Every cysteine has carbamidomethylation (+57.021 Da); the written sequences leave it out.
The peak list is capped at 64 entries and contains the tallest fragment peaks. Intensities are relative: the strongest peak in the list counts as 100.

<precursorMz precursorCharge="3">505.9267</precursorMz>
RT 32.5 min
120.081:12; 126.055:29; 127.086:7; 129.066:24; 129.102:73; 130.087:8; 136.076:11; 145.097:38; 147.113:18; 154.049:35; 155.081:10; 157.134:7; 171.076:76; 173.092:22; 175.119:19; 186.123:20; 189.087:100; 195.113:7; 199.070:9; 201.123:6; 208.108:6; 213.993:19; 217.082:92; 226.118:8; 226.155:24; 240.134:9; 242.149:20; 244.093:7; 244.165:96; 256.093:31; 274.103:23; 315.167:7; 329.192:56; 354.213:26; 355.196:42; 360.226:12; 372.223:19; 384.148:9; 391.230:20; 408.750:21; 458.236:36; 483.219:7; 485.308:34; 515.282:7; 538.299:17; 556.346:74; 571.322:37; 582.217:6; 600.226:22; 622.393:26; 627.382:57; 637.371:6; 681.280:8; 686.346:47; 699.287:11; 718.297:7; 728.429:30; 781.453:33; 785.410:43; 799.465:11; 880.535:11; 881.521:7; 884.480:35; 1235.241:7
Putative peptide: SEGAN[Deamidated]GTVATAAIQPK
Reliability: 99%
Modifications: deamidation on N5 | Theoretical neutral mass: 1514.7577 Da | Precursor mass error: +0.4 ppm | Intensity explained: 60% | Bonds covered: 10 of 15 | Species: Homo sapiens | Neutral mass: 1514.758 Da | Order taken from the database: S1-E2, A4-V8
Ion assignments:
189.087 → a_2
244.165 → y_2
217.082 → b_2
556.346 → y_5
129.102 → y_1-H2O
627.382 → y_6
355.196 → y_3-NH3
145.097 → int. AT-CO
485.308 → y_4
781.453 → y_8-H2O
256.093 → b_3-H2O
728.429 → y_7
354.213 → y_3-H2O
129.066 → int. GA
226.155 → y_2-H2O
274.103 → b_3
173.092 → int. AT
600.226 → b_7-H2O
391.230 → y_8-H2O²⁺
242.149 → int. IQ
372.223 → y_3
147.113 → y_1
799.465 → y_8
699.287 → b_8-H2O
155.081 → int. AT-H2O
199.070 → b_2-H2O
130.087 → y_1-NH3
226.118 → int. QP
315.167 → int. ATAA
244.093 → int. GAN[Deamidated]
201.123 → int. TV

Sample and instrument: Taxon: Homo sapiens. Proteins were digested with trypsin. Acquired with HCD fragmentation.